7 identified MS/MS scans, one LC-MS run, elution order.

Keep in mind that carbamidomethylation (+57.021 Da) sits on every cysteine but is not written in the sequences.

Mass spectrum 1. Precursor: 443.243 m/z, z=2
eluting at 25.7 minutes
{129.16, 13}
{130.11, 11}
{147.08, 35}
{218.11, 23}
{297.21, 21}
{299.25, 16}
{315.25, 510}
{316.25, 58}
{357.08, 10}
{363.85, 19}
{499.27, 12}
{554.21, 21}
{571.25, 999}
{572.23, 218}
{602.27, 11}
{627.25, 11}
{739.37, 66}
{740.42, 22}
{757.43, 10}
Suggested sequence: RGEIDPAK 90%
Explained intensity: 92%; Bond coverage: 3 of 7
Ions assigned:
  147.08 y1+
  218.11 y2+
  297.21 y3-H2O+
  315.25 y3+ or a3+
  554.21 b5-NH3+
  571.25 b5+
  572.23 b5+ M+1
  739.37 b7+
  740.42 b7+ M+1

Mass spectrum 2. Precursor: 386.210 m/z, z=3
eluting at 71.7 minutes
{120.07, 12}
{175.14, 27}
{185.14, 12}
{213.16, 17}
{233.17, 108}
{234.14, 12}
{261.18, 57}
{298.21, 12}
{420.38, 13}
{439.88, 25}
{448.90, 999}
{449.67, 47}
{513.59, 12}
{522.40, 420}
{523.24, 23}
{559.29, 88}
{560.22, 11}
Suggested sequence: IFGGEDHIIR 90%
Explained intensity: 86%; Bond coverage: 3 of 9; From protein: Polyketide cyclase (B9G79_01320, A0A1Z3N4I7); Location: 156-165
Ions assigned:
  175.14 y1+
  233.17 a2+
  261.18 b2+
  439.88 y8-H2O++
  448.90 y8++
  522.40 y9++

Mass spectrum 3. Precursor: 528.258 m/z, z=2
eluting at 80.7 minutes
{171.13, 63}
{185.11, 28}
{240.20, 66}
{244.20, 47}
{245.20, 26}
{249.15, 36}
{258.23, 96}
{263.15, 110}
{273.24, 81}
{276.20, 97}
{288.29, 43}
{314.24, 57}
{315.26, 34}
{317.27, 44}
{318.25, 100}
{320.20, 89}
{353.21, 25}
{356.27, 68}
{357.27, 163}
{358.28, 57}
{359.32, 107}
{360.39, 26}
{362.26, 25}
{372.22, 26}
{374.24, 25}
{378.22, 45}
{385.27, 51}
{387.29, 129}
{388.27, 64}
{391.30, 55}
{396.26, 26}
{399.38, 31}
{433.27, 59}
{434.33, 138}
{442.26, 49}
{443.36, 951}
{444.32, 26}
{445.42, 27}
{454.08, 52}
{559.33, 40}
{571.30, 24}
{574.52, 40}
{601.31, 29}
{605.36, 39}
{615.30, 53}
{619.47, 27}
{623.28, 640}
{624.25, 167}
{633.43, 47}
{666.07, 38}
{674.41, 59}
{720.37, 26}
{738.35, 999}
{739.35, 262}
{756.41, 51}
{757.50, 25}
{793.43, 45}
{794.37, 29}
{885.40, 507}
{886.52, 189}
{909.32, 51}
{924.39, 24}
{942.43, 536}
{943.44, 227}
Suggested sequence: LGFDVTM(ox)EK 99%
Explained intensity: 71%; Bond coverage: 7 of 8
Ions assigned:
  171.13 b2+
  258.23 y2-H2O+
  276.20 y2+
  318.25 b3+
  433.27 b4+
  434.33 y7-H2O++
  443.36 y7++
  615.30 b6-H2O+
  623.28 y5+
  624.25 y5+ M+1
  633.43 b6+
  720.37 y6-H2O+
  738.35 y6+
  739.35 y6+ M+1
  885.40 y7+
  886.52 y7+ M+1
  909.32 b8+
  924.39 y8-H2O+
  942.43 y8+
  943.44 y8+ M+1

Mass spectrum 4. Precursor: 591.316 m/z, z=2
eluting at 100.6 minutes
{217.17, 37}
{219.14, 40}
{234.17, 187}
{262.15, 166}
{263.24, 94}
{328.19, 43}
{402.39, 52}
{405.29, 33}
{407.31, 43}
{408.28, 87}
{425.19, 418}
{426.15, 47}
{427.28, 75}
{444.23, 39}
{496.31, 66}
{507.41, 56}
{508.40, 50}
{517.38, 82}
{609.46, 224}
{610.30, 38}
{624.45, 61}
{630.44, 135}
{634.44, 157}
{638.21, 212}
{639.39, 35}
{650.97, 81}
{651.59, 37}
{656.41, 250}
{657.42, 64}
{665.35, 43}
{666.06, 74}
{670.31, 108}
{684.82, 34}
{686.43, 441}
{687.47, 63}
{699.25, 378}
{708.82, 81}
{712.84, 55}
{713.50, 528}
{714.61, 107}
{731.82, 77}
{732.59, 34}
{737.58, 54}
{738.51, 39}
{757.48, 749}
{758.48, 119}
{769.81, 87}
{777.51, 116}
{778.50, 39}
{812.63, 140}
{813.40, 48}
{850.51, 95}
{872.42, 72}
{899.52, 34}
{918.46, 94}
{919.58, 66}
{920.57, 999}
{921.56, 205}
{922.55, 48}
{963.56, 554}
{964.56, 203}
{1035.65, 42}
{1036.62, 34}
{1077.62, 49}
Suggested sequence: NFYALPTEVK 98%
Explained intensity: 46%; Bond coverage: 5 of 9; From protein: 2-oxoglutarate-dependent ethylene/succinate-forming enzyme (B9G79_16060, A0A1Z3NBX3); Location: 72-81
Ions assigned:
  234.17 a2+
  262.15 b2+
  407.31 b3-H2O+
  408.28 b3-NH3+
  425.19 b3+
  426.15 b3+ M+1
  496.31 b4+
  609.46 b5+
  610.30 b5+ M+1
  686.43 y6+
  687.47 y6+ M+1
  757.48 y7+
  758.48 y7+ M+1
  918.46 b8-H2O+
  920.57 y8+
  921.56 y8+ M+1
  1035.65 b9+
  1036.62 b9+ M+1

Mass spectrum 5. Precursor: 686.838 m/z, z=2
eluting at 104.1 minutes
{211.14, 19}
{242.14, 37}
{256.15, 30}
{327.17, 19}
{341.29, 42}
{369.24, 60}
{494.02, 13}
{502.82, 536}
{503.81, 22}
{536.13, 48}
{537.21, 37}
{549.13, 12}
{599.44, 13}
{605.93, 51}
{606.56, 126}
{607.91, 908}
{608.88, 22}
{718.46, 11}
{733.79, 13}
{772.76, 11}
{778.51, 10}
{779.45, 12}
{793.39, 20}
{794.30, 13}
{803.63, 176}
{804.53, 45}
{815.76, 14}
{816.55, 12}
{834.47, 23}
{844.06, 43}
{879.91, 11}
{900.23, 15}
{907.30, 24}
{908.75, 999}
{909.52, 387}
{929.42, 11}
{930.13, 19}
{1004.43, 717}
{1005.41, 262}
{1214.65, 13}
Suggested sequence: SAPIPNDPFCVR 90%
Explained intensity: 53%; Bond coverage: 4 of 11
Ions assigned:
  341.29 a4+
  369.24 b4+
  502.82 y8++
  607.91 y10++
  793.39 y6+
  794.30 y6+ M+1
  907.30 y7+
  1004.43 y8+
  1005.41 y8+ M+1

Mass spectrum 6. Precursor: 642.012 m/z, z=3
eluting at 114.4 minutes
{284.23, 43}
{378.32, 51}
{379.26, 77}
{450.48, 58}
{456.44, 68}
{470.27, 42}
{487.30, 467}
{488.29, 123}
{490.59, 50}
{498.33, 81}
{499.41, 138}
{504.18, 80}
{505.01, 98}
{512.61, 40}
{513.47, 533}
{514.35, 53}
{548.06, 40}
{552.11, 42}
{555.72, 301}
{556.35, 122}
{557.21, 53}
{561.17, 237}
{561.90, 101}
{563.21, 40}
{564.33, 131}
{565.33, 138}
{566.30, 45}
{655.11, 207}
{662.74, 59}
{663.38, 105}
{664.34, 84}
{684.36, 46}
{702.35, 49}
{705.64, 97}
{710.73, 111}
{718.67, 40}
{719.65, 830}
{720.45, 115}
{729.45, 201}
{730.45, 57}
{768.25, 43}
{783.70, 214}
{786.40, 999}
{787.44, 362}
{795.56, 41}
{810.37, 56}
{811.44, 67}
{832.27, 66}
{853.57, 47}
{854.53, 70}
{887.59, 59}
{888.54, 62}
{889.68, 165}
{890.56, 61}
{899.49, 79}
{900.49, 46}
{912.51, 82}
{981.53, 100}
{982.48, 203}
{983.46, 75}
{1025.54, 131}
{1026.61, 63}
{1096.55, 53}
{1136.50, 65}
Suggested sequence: GGNIRDGIELLGLEPENK 99%
Explained intensity: 52%; Bond coverage: 8 of 17; From protein: Secreted protein (Bd3572, Q6MHH2); Location: 292-309
Ions assigned:
  487.30 y4+
  488.29 y4+ M+1
  498.33 b5+
  513.47 b10++
  655.11 b13++
  719.65 b14++
  729.45 y6+
  730.45 y6+ M+1
  786.40 y7+
  787.44 y7+ M+1
  889.68 b17++
  899.49 y8+
  900.49 y8+ M+1
  912.51 b9+
  1025.54 b10+
  1026.61 b10+ M+1

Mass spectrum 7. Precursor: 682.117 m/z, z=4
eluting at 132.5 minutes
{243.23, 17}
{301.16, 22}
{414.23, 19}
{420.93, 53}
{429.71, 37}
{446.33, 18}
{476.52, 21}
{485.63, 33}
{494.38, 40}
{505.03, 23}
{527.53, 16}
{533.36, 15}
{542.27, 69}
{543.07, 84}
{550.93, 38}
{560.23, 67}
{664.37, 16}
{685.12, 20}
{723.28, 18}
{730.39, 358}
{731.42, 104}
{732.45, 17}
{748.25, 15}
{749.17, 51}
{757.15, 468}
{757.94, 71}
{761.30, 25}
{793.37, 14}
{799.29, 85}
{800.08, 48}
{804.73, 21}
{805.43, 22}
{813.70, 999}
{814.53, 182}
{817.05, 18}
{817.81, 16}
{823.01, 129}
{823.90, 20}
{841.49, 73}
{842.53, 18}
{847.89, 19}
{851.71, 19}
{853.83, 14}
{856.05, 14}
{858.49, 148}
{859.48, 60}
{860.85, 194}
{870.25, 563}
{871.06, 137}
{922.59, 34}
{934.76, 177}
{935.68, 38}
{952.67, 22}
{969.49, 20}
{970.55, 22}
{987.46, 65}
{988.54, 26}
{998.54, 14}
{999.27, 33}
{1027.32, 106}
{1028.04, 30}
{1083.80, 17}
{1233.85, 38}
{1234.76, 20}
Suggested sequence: ANHEILTDRLYWLLEQGLNDAIK 99%
Explained intensity: 75%; Bond coverage: 9 of 22; From protein: Restriction endonuclease type I HsdR N-terminal domain-containing protein (Bd2673, Q6MJU5); Location: 221-243
Ions assigned:
  429.71 y8++
  494.38 y9++
  542.27 y5-H2O+
  543.07 b13+++ or y5-NH3+
  550.93 y10++
  560.23 y5+
  730.39 y7+
  731.42 y7+ M+1
  757.15 b12++
  761.30 b7-H2O+
  799.29 b20+++
  813.70 b13++
  823.01 b21+++
  858.49 y8+
  859.48 y8+ M+1
  860.85 b14-H2O++ or b22+++
  870.25 b14++
  934.76 b15++
  970.55 y9-NH3+
  987.46 y9+
  988.54 y9+ M+1
  1027.32 b17++
  1233.85 b21++

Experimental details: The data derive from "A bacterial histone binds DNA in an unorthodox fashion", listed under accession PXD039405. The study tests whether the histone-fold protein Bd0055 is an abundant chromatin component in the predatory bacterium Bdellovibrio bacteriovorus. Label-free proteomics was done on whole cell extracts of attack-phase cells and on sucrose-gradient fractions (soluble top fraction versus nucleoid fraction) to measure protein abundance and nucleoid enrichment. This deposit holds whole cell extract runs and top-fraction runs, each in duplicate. Experimental condition: organism: Bdellovibrio bacteriovorus; material: cells; extract: sucrose gradient top fraction (soluble cytosolic proteins); method: LTQ Orbitrap Velos, CID, 120 min stepped gradient. Digested with trypsin. Peptide fragmentation: CID. Expect fragment mass errors of up to 0.5 m/z.